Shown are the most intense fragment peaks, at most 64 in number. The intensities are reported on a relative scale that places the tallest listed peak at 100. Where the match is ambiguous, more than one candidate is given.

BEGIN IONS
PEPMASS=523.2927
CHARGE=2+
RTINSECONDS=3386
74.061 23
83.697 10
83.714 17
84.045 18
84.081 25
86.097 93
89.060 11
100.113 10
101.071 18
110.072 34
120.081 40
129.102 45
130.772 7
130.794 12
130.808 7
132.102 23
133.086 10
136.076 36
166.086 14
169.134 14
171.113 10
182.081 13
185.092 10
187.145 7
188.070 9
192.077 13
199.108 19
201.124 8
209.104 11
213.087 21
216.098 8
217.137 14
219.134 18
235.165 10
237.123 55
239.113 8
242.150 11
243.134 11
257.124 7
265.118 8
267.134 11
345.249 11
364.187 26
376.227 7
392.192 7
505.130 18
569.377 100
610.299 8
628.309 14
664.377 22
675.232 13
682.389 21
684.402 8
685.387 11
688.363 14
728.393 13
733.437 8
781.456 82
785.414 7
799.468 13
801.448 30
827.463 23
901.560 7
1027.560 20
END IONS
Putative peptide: LTELEQLSI, 40%
Measured neutral mass: 1044.571 Da
Fragment annotation: imm. T (74.061), imm. E-H2O (84.045), imm. L/I (86.097), imm. Q (101.071), y1 (132.102), a2 (187.145), y2-H2O (201.124), y2 (219.134), y6-H2O (684.402), y6-NH3 (685.387), b7 (827.463)

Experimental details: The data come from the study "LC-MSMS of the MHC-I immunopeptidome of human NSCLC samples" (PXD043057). The sample was obtained from Homo sapiens. Measurement was carried out with no protease digestion. Instrument: orbitrap.